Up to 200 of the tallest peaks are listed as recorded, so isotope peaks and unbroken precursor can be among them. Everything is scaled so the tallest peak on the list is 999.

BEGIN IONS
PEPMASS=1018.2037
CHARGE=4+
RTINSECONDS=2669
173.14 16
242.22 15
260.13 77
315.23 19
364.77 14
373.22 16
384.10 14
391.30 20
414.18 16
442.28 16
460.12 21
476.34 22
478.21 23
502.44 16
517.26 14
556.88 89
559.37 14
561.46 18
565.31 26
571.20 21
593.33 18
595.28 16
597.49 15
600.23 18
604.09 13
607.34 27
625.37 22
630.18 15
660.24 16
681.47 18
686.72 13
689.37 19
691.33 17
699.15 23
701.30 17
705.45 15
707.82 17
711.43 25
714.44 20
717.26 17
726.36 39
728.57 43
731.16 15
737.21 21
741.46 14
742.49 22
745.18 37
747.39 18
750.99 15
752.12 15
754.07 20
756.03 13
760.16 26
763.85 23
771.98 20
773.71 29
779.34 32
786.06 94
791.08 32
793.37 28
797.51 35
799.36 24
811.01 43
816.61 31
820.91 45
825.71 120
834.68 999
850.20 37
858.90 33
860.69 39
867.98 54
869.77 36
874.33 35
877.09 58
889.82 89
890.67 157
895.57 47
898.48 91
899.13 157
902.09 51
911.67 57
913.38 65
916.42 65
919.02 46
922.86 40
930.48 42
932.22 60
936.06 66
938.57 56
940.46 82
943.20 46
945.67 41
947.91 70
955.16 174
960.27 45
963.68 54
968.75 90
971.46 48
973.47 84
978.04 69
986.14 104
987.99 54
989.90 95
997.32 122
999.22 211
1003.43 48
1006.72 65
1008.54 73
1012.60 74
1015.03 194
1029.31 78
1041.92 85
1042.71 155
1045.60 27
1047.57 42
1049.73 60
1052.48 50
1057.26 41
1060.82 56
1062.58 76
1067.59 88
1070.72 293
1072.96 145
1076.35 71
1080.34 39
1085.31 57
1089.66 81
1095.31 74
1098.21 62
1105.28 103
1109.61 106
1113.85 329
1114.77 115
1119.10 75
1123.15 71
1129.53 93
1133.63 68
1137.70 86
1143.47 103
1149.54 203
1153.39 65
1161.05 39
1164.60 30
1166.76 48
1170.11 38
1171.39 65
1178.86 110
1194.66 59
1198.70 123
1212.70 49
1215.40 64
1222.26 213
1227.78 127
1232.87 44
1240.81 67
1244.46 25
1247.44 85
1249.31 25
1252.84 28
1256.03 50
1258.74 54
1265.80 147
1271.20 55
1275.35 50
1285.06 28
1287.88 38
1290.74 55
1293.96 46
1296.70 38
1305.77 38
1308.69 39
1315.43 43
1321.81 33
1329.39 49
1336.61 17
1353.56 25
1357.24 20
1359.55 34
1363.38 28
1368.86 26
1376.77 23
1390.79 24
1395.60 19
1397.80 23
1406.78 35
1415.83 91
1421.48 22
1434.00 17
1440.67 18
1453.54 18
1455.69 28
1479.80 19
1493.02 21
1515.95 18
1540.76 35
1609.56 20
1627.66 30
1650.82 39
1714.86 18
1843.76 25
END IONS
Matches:
1. SGDMSFTQEEKGNESSESGSSLQPPNTESAQDVNRSPR [0.99]
Modified residues: none; Elemental formula: C162H257N51O70S; Calculated monoisotopic mass: 4068.7839 Da; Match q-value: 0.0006; Organism: Pogona vitticeps; Observed mass: 4068.786 Da; Order taken from the database: S1-D3, M4-S5, Q8-K11, G12-E14, P24-N26, S29-A30, Q31-R38
Matched peaks: 260.13 -> b3+, 478.21 -> b5+, 625.37 -> b6+, 726.36 -> b7+, 786.06 -> y14++ or y22+++, 834.68 -> y15++, 898.48 -> y16++, 955.16 -> y17++, 971.46 -> y8+, 1041.92 -> y19++, 1070.72 -> y20++, 1105.28 -> y21-H2O++, 1113.85 -> y21++, 1129.53 -> y10+, 1149.54 -> y32+++, 1178.86 -> y22++, 1222.26 -> y23++, 1258.74 -> y11+, 1265.80 -> y24++, 1359.55 -> y12+, 1415.83 -> y27++, 1540.76 -> b14+, 1627.66 -> b15+, 1843.76 -> b17+

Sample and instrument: Origin (species): Pogona vitticeps. The protein sample was treated with trypsin for digestion. Instrument for these spectra: Orbitrap Fusion Lumos. Fragment m/z values are accurate only to about 0.5.